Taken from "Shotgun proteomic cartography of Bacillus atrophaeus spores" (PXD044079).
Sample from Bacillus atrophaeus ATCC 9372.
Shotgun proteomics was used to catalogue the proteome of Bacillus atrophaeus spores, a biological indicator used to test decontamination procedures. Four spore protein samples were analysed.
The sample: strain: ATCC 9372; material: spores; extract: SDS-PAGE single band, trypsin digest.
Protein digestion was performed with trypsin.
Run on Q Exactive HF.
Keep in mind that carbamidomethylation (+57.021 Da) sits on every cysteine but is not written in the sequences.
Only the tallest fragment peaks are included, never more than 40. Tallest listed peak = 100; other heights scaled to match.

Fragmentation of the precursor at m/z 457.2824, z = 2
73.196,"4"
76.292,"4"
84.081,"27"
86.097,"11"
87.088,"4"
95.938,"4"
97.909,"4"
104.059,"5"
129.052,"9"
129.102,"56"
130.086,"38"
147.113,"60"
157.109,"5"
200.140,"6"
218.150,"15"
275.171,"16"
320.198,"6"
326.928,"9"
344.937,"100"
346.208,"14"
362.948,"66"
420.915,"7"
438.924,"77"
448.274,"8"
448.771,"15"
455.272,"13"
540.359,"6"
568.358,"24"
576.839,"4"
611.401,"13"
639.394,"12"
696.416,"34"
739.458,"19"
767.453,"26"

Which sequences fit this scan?
1) RVQALAGAK: 0.99

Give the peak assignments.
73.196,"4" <none>
76.292,"4" <none>
84.081,"27" <immonium K-NH3>
86.097,"11" <immonium L/I>
87.088,"4" <none>
95.938,"4" <none>
97.909,"4" <none>
104.059,"5" <none>
129.052,"9" <none>
129.102,"56" <y1-H2O+>
130.086,"38" <y1-NH3+>
147.113,"60" <y1+>
157.109,"5" <none>
200.140,"6" <y2-H2O+>
218.150,"15" <y2+>
275.171,"16" <y3+>
320.198,"6" <b6++>
326.928,"9" <none>
344.937,"100" <none>
346.208,"14" <y4+>
362.948,"66" <none>
420.915,"7" <none>
438.924,"77" <none>
448.274,"8" <p-H2O++>
448.771,"15" <p-NH3++>
455.272,"13" <b4+>
540.359,"6" <a5+>
568.358,"24" <b5+>
576.839,"4" <none>
611.401,"13" <a6+>
639.394,"12" <b6+>
696.416,"34" <b7+>
739.458,"19" <a8+>
767.453,"26" <b8+>

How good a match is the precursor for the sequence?
A theoretical m/z of 457.2825 puts the error at -0.3 ppm.

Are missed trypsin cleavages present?
1 (after R1).

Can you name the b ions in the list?
b4, b5, b6, b7 and b8.

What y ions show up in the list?
y1, y2, y3 and y4.